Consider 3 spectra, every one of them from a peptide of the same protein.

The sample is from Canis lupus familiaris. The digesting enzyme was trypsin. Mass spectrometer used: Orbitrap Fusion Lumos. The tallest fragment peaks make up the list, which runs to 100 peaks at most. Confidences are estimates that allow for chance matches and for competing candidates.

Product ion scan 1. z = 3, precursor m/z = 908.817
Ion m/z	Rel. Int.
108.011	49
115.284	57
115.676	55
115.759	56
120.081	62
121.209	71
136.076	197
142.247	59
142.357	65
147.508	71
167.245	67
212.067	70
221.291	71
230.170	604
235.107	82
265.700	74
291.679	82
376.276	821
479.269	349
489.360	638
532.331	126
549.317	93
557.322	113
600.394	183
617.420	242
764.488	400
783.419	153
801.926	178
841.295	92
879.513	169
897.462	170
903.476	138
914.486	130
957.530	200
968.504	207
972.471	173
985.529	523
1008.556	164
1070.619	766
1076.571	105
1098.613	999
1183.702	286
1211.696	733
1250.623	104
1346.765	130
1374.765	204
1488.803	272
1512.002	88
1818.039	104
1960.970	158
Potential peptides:
  [+229.1629]-TSRPENAIIYNNNEDFQIK[+229.1629] [high]
Fragment ions:
immonium F: 120.081
immonium Y: 136.076
intact tag: 230.170
y1: 376.276
y2: 489.360
b3-17: 557.322
y3-17: 600.394
y3: 617.420
y4: 764.488
b5-17: 783.419
b12^2+: 801.926
y5: 879.513
b6-17: 897.462
b6: 914.486
a7: 957.530
b7-17: 968.504
b15-17^2+: 972.471
b7: 985.529
y6: 1008.556
a8: 1070.619
b8: 1098.613
a9: 1183.702
b9: 1211.696
a10: 1346.765
b10: 1374.765
b11: 1488.803
b15: 1960.970

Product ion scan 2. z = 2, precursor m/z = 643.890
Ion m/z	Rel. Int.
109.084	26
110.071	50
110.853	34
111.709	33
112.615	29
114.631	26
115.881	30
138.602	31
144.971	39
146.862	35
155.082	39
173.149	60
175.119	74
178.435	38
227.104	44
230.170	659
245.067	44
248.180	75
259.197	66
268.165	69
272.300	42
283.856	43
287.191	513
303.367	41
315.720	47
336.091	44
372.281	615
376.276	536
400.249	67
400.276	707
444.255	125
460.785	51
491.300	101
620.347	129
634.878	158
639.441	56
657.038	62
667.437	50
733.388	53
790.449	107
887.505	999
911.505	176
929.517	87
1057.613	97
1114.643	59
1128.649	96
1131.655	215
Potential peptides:
  [+229.1629]-GIPGIEDK[+229.1629] [high]
Fragment ions:
internal-PG: 155.082
intact tag: 230.170
a1: 259.197
internal-IPG: 268.165
b1: 287.191
a2: 372.281
y1: 376.276
b2: 400.276
y6^2+: 444.255
y2: 491.300
y3: 620.347
p-18^2+: 634.878
a5: 639.441
b5: 667.437
y5: 790.449
y6: 887.505
b7: 911.505

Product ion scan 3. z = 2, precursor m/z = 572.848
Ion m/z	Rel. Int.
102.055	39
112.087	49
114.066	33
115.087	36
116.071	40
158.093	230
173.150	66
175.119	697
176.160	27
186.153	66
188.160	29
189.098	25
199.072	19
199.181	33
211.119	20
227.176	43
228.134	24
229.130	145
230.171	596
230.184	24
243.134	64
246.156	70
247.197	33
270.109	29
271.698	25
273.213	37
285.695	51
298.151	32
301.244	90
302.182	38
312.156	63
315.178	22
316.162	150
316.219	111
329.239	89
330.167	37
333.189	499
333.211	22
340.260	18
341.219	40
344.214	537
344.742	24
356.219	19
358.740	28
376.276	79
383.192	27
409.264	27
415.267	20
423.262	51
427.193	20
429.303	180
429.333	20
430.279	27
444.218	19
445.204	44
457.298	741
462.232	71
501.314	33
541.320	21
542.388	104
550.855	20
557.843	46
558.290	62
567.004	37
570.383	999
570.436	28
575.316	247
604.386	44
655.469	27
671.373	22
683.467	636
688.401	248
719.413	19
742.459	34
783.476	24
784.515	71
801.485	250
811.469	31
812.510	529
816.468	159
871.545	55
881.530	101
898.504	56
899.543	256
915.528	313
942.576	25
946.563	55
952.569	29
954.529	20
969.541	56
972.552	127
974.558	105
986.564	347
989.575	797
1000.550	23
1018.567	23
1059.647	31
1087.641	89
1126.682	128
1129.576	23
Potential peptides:
  [+229.1629]-NLILESAR [high]
Fragment ions:
immonium E: 102.055
immonium R-17: 112.087
y1-17: 158.093
y1: 175.119
internal-LI-28: 199.181
internal-LI: 227.176
y2-17: 229.130
intact tag: 230.171
internal-LE: 243.134
y2: 246.156
internal-LES-18: 312.156
y3-18: 315.178
y3-17: 316.162
a1: 316.219
internal-LES: 330.167
y3: 333.189
internal-LIL: 340.260
b1: 344.214
internal-ILE: 356.219
a2: 429.303
y4-18: 444.218
y4-17: 445.204
b2: 457.298
y4: 462.232
a3: 542.388
y5-17: 558.290
b3: 570.383
y5: 575.316
a4: 655.469
y6-17: 671.373
b4: 683.467
y6: 688.401
y7-18: 783.476
a5: 784.515
y7: 801.485
b5: 812.510
a6: 871.545
b6-18: 881.530
b6: 899.543
b7-18: 952.569

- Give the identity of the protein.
  transketolase (TKT, A0A8P0P403).

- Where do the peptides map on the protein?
  GIPGIEDK (323-330), TSRPENAIIYNNNEDFQIK (548-566), NLILESAR (619-626).

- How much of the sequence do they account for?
  5% (35 of 715 residues).